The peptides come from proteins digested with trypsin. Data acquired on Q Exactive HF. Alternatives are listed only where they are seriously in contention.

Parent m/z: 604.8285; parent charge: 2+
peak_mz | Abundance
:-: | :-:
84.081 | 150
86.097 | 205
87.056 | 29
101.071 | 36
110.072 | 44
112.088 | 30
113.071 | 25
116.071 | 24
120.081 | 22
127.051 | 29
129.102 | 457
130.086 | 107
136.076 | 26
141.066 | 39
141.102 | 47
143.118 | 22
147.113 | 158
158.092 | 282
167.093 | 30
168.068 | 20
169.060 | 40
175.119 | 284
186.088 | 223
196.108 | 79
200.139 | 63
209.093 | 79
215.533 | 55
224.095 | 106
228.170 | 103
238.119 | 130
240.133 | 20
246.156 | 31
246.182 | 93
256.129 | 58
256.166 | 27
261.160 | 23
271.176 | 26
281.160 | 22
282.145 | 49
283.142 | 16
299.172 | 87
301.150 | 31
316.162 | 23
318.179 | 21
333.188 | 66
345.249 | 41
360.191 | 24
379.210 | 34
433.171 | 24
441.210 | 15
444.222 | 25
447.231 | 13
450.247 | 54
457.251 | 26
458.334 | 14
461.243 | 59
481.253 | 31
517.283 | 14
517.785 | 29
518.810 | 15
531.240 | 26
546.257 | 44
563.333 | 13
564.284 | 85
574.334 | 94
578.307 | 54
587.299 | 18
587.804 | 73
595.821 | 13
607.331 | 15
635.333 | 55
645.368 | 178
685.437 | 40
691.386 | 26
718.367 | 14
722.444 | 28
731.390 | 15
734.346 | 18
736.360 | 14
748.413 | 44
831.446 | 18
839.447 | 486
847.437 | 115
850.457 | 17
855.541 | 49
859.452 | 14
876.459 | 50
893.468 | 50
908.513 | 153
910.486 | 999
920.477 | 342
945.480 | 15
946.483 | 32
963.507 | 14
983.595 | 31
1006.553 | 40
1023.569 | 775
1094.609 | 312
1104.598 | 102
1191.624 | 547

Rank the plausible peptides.
NALAH[Carbamidomethyl]ALQSAR (90%)

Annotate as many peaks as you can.
y1 = 175.119, y2 = 246.156, y3 = 333.188, y4 = 461.243, y5 = 574.334, y6 = 645.368, y7 = 839.447, y8 = 910.486, y9 = 1023.569, y10 = 1094.609, b2 = 186.088, b3 = 299.172, b5 = 564.284, b6 = 635.333, b7 = 748.413, b8 = 876.459, b9 = 963.507, y3-NH3 = 316.162, y4-NH3 = 444.222, y8-NH3 = 893.468, y8-NH3++ = 447.231, y9-NH3 = 1006.553, b2-NH3 = 169.060, b3-H2O = 281.160, b3-NH3 = 282.145, b7-NH3 = 731.390, b8-NH3 = 859.452, b9-H2O = 945.480, b9-NH3 = 946.483, a1 = 87.056, a2 = 158.092, a3 = 271.176, a6 = 607.331, p-H2O++ = 595.821, internal ALA = 256.166, internal LAH[Carbamidomethyl] = 379.210, internal ALAH[Carbamidomethyl] = 450.247, immonium L/I = 86.097, immonium Q = 101.071, immonium H = 110.072, immonium R-NH3 = 112.088

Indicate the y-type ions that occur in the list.
y1, y2, y3, y4, y5, y6, y7, y8, y9 and y10.